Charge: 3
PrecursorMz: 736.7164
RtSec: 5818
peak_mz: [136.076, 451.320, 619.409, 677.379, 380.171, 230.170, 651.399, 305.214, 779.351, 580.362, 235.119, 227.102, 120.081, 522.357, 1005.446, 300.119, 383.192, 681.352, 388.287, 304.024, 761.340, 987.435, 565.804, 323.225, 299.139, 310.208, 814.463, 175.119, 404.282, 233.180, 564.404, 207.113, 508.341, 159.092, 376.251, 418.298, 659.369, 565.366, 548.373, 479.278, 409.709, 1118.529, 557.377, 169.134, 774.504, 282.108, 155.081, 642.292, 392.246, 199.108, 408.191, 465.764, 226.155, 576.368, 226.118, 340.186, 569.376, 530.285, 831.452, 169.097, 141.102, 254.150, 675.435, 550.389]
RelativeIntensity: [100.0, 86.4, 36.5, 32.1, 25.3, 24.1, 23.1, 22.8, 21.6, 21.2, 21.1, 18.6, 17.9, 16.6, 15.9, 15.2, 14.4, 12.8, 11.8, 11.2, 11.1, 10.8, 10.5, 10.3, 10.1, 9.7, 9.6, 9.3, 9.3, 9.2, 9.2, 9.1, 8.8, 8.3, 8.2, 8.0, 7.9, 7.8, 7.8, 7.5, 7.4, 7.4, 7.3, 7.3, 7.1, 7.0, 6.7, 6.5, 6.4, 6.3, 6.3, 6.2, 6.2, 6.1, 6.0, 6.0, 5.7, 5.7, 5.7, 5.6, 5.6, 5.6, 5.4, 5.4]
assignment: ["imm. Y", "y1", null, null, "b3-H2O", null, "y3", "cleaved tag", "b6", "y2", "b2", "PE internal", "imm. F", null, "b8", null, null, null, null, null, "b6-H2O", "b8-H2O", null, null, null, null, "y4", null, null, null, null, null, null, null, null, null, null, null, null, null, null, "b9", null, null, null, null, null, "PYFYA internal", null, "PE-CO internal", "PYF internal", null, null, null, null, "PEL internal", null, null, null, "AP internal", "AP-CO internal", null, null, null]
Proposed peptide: HPYFYAPELLYYAEK(tmtpro) (99%)
PTMs: a TMTpro tag on K15; Molecular formula: C103[13C]7H151N19[15N]2O27; Theoretical neutral mass: 2207.1264 Da; Cleavages seen: 8 of 14; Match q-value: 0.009; Precursor neutral mass: 2207.127 Da; Order taken from the database: H1-P2, Y3-A6, P7-E8, L10-Y11

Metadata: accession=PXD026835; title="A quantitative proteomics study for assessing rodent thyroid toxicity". The sample was taken from Rattus norvegicus. Tissue lysed in RIPA buffer with inhibitors; SP3 digestion with trypsin; TMTpro 16-plex labelling; two fractions; nano-LC (UltiMate 3000, NanoMate ESI) on Q Exactive HF, top-15 data-dependent acquisition. The sample: strain: Wistar (RjHan:WI), male; material: liver; fraction: 1. The digest was prepared with trypsin. Acquisition details: instrument Q Exactive HF, fragmentation HCD.